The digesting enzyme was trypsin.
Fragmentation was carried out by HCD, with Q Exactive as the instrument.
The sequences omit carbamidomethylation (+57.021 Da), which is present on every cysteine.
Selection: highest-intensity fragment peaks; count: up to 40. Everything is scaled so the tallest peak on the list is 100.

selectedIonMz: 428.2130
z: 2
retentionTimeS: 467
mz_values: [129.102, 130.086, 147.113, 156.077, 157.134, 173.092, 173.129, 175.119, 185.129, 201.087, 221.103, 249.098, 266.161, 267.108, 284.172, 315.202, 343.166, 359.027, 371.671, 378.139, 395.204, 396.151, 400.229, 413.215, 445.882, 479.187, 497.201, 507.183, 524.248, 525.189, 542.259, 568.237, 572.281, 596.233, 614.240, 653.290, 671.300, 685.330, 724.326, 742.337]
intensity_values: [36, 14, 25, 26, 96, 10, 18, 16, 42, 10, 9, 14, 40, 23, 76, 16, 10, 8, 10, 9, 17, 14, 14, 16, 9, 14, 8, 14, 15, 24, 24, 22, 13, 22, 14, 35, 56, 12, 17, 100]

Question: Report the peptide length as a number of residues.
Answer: Number of residues: 7.

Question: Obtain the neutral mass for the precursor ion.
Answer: The expression (m/z − 1.00728) × 2 evaluates to 854.411 Da.

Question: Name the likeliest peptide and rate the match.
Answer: LAEEEHK, probability 99%

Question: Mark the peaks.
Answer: 129.102 (y1-H2O) | 130.086 (y1-NH3) | 147.113 (y1) | 157.134 (a2) | 173.092 (internal AE-CO) | 185.129 (b2) | 201.087 (internal AE) | 249.098 (internal EH-H2O) | 266.161 (y2-H2O) | 267.108 (internal EH) | 284.172 (y2) | 371.671 (y6++) | 378.139 (internal EEH-H2O) | 395.204 (y3-H2O) | 396.151 (internal EEH) | 413.215 (y3) | 524.248 (y4-H2O) | 542.259 (y4) | 653.290 (y5-H2O) | 671.300 (y5) | 724.326 (y6-H2O) | 742.337 (y6)

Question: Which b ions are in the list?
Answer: b2.

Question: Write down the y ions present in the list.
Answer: y1, y2, y3, y4, y5 and y6.

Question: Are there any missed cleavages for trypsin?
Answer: No missed sites.